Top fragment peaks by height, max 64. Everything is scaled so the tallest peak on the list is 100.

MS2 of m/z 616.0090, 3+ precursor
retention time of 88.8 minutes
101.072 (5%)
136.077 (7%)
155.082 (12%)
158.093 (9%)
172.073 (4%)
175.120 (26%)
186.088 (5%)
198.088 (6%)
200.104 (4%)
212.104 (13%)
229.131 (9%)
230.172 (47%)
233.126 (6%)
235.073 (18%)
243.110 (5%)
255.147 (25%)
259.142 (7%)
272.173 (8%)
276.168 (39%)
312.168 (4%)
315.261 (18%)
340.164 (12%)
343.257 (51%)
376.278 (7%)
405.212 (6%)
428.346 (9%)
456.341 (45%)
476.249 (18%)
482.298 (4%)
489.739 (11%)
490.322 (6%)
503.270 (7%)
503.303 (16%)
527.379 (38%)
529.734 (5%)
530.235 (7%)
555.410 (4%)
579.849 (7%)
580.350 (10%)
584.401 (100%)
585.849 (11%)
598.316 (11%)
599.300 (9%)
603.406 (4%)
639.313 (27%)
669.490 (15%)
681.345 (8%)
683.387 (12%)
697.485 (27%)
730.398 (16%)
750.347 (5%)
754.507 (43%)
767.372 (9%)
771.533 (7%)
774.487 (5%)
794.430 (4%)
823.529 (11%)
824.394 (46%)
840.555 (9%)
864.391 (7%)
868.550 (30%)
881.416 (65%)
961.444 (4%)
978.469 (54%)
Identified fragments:
101.072  immonium Q
136.077  immonium Y
155.082  PG internal
158.093  y1-NH3
172.073  GN internal
175.120  y1
186.088  GQ internal
212.104  NP internal
230.172  cleaved tag
243.110  GGQ internal
259.142  y2-NH3
276.168  y2
315.261  a1
340.164  PGGQ internal
343.257  b1
405.212  y3
428.346  a2
456.341  b2
476.249  y4
489.739  y9++
527.379  b3
584.401  b4
639.313  y5
669.490  a5
697.485  b5
750.347  y6-NH3
754.507  b6
767.372  y6
824.394  y7
840.555  a7
864.391  y8-NH3
868.550  b7
881.416  y8
961.444  y9-NH3
978.469  y9
Top candidate: (tmt)-LIAGLGNPGGQYAETR
ID confidence: firm, 99%
Modified residues: a TMT 6/10/11-plex tag on the N-terminus
Molecular formula: C78[13C]4H133N22[15N]O25
Monoisotopic mass: 1844.9948 Da
Matched intensity: 77%
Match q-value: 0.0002
Protein's organism: Desulfitobacterium hafniense
Precursor neutral mass: 1845.005 Da

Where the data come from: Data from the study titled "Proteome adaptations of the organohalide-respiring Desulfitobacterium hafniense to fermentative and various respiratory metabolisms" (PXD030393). Species of origin: Desulfitobacterium hafniense DCB-2. Conditions of this sample: strain: DCB-2; material: cells; extract: OFF-Gel peptide fraction; fraction: 07. Protease for the digest: trypsin. The fragmentation method was HCD, and the measurements were made on Orbitrap Fusion Lumos.